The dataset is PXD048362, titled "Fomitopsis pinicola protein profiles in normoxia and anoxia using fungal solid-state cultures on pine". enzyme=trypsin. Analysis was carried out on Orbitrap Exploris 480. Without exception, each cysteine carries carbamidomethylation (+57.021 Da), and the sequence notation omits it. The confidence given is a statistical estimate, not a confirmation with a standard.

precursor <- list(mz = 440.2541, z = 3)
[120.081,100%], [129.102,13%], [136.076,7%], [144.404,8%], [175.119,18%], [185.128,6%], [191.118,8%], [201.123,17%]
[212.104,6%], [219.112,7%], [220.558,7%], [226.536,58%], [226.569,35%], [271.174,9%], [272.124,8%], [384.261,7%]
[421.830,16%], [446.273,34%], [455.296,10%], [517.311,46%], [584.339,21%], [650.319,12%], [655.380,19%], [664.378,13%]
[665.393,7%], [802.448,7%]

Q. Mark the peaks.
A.
  175.119 y1
  446.273 y4
  517.311 y5
  664.378 y6
  384.261 b4
  455.296 b5
  584.339 b6
  655.380 b7
  802.448 b8
  271.174 y2-NH3
  185.128 internal AL
  191.118 internal AF-CO
  219.112 internal AF
  272.124 internal AAE
  120.081 Imm-F

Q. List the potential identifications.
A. KALAAEAFASALR, probability 0.99